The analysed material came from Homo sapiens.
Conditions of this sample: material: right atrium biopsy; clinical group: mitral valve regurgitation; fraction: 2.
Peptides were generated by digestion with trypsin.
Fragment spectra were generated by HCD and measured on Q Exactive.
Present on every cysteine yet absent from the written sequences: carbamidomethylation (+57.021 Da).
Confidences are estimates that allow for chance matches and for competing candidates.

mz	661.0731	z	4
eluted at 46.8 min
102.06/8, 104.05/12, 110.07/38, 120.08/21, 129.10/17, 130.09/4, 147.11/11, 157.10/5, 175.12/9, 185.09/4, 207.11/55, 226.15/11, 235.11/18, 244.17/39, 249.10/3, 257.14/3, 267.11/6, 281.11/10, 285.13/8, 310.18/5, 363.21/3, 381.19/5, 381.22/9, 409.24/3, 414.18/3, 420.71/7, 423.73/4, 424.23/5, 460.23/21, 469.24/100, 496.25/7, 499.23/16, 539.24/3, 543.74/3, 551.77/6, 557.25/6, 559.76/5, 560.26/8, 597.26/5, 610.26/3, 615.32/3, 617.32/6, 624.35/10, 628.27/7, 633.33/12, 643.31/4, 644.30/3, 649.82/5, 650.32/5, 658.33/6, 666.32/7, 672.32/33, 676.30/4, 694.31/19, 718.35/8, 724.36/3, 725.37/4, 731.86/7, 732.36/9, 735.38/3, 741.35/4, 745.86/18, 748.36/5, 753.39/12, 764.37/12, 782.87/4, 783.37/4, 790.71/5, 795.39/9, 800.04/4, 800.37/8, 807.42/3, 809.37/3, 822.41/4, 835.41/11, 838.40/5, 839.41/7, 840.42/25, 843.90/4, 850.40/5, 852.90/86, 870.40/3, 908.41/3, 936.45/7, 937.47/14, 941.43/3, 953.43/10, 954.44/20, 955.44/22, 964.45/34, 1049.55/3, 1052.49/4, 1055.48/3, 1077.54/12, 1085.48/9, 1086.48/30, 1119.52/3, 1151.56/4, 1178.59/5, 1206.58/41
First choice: VREFTMAEIEHFVDPSEKDHPK
Posterior probability: 0.99
Modified residues: none | Formula: C117H177N31O37S | Monoisotopic mass: 2640.2642 Da | Matched intensity: 70% | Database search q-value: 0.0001 | Measured neutral mass: 2640.263 Da | Order taken from the database: V1-T5
Fragment annotation:
- 102.06: imm(E)
- 104.05: imm(M)
- 110.07: imm(H)
- 120.08: b(2)-NH3++
- 129.10: y(1)-H2O
- 130.09: y(1)-NH3
- 147.11: y(1)
- 157.10: PS-CO internal
- 185.09: PS internal
- 226.15: y(2)-H2O
- 244.17: y(2)
- 249.10: EH-H2O internal
- 257.14: HF-CO internal
- 267.11: EH internal
- 285.13: HF internal
- 363.21: y(3)-H2O
- 381.19: KDH internal
- 381.22: y(3)
- 414.18: EHF internal
- 420.71: y(7)++
- 460.23: y(8)-H2O++
- 469.24: y(8)++
- 496.25: y(4)
- 499.23: HFVD internal
- 557.25: PSEKD internal
- 615.32: b(5)-H2O
- 624.35: y(5)
- 633.33: b(5)
- 649.82: y(11)++
- 650.32: y(11)++ isotope
- 672.32: b(11)++
- 694.31: PSEKDH internal
- 718.35: y(12)++
- 735.38: y(6)-H2O
- 745.86: b(12)++
- 753.39: y(6)
- 764.37: b(6)
- 782.87: y(13)++
- 783.37: y(13)++ isotope
- 795.39: b(13)++
- 800.04: b(20)+++
- 800.37: b(20)+++ isotope
- 807.42: a(7)
- 822.41: y(7)-H2O
- 835.41: b(7)
- 839.41: y(14)++
- 840.42: y(7)
- 843.90: b(14)-H2O++
- 852.90: b(14)++
- 936.45: a(8)
- 937.47: y(8)
- 964.45: b(8)
- 1049.55: a(9)
- 1052.49: y(9)
- 1077.54: b(9)
- 1151.56: y(10)
- 1178.59: a(10)
- 1206.58: b(10)